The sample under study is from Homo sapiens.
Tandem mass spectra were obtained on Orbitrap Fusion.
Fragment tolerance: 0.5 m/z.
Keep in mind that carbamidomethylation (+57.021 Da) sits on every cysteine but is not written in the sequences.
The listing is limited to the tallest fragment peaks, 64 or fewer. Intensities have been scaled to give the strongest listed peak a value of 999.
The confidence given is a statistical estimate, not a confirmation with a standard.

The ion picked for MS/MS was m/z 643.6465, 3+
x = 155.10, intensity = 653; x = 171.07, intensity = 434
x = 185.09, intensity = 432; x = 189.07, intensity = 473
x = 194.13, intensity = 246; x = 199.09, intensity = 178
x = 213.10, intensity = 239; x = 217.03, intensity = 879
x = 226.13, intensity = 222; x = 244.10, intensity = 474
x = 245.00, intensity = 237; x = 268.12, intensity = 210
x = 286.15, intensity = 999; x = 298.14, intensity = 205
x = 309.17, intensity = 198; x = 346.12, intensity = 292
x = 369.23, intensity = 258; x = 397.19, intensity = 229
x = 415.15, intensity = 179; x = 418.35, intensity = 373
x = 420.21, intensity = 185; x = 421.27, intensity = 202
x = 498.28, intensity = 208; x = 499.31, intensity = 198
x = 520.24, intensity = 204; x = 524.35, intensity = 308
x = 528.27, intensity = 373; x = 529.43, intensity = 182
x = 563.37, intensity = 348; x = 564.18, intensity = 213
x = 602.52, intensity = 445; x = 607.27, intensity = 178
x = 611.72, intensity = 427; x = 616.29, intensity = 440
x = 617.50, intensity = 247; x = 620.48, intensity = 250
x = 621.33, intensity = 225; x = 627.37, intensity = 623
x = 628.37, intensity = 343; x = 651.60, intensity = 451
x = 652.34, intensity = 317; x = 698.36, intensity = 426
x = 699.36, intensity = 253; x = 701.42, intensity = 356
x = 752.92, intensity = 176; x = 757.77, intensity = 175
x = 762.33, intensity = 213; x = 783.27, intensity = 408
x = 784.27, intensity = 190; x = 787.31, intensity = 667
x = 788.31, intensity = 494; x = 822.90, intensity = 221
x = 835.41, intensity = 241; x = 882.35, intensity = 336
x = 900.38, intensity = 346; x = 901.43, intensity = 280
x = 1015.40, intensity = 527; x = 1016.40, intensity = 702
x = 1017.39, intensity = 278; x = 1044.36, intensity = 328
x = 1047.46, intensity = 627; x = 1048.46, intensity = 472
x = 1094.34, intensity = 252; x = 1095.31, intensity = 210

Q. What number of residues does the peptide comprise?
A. Its length is 17 residues.

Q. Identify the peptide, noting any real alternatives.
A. TDEEGK(+8.01)DVPDHAVLEMK(+8.01) [firm]

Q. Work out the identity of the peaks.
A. 286.15 = y2; 217.03 = b2; 155.10 = y1; 1047.46 = y9; 627.37 = y5; 189.07 = a2; 1048.46 = y9 isotope; 651.60 = b12++; 616.29 = b11++; 698.36 = y6; 783.27 = b7; 418.35 = y7++; 528.27 = y4; 701.42 = b13++; 882.35 = b8; 524.35 = y9++; 346.12 = b3; 1094.34 = b10; 835.41 = y7; 397.19 = y3-H2O; 268.12 = y2-H2O; 1095.31 = b10 isotope; 421.27 = y11+++; 784.27 = b7 isotope; 415.15 = y3; 199.09 = b2-H2O or y3-H2O++; 607.27 = b11-H2O++; 757.77 = b14++

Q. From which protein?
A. Heterogeneous nuclear ribonucleoprotein U-like protein 1 (HNRNPUL1, Q9BUJ2), residues 546 to 562.